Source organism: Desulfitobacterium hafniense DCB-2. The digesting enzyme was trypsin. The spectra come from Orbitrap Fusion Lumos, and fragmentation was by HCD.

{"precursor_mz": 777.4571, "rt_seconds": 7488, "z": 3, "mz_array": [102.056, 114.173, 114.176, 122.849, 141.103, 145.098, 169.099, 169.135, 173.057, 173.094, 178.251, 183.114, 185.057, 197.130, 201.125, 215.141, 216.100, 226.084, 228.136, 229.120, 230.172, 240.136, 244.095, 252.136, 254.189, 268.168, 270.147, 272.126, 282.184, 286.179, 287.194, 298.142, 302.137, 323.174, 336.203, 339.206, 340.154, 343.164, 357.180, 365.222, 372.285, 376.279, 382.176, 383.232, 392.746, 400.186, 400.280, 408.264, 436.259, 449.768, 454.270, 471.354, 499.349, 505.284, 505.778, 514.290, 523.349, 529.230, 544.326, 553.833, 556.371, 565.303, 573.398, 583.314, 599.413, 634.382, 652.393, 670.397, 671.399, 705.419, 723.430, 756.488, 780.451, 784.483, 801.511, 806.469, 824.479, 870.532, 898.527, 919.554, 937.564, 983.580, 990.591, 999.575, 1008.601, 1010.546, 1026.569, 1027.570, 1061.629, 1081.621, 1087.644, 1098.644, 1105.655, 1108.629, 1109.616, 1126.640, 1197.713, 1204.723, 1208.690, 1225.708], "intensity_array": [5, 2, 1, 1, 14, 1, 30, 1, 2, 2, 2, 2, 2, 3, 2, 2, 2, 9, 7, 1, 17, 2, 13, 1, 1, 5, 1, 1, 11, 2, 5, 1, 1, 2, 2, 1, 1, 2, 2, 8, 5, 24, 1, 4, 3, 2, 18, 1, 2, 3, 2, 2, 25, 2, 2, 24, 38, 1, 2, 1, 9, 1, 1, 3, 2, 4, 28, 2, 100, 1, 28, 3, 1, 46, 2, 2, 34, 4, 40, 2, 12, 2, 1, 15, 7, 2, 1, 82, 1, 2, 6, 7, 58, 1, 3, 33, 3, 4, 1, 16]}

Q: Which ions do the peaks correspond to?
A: 102.06 (immonium E); 141.10 (int(PA-CO)); 145.10 (int(TA-CO)); 169.10 (int(PA)); 169.14 (int(VP-CO)); 173.06 (int(GD)); 173.09 (int(TA)); 197.13 (int(VP)); 201.13 (int(DL-CO)); 215.14 (int(LT)); 216.10 (int(NE-CO)); 226.08 (int(NE-H2O)); 228.14 (int(LN)); 229.12 (int(DL)); 230.17 (tag ion); 244.10 (int(NE)); 268.17 (int(VPA)); 272.13 (int(VGD)); 282.18 (int(PAL)); 286.18 (int(ALT)); 287.19 (b1); 302.14 (int(TAE)); 343.16 (int(DLN)); 357.18 (int(LNE)); 372.29 (a2); 376.28 (y1); 383.23 (int(PALT)); 400.19 (int(GDLN)); 400.28 (b2); 454.27 (int(PALTA)); 471.35 (a3); 499.35 (b3); 523.35 (y2); 544.33 (y8-H2O++); 556.37 (b4); 583.31 (int(PALTAE)); 634.38 (y3-H2O); 652.39 (y3); 671.40 (b5); 705.42 (y4-H2O); 723.43 (y4); 756.49 (a6); 784.48 (b6); 806.47 (y5-H2O); 824.48 (y5); 870.53 (a7); 898.53 (b7); 919.55 (y6-H2O); 937.56 (y6); 990.59 (y7-H2O); 999.58 (a8); 1008.60 (y7); 1010.55 (b8-NH3); 1027.57 (b8); 1087.64 (y8-H2O); 1098.64 (a9); 1105.66 (y8); 1108.63 (b9-H2O); 1109.62 (b9-NH3); 1126.64 (b9); 1197.71 (a10); 1204.72 (y9); 1208.69 (b10-NH3); 1225.71 (b10)

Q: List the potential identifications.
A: [TMT6plex]-GIVGDLNEVVPALTAEFK[TMT6plex], 99%

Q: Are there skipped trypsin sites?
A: None.

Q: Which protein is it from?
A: Electron transfer flavoprotein alpha/beta-subunit (Dhaf_2775, B8FX80), residues 402 to 419.

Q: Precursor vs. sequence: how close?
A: Theory gives m/z 777.4506; the error is then +8.4 ppm.

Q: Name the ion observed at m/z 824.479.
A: mz=824.479; ion=y5; description=the last 5 residues (TAEFK), charge 1+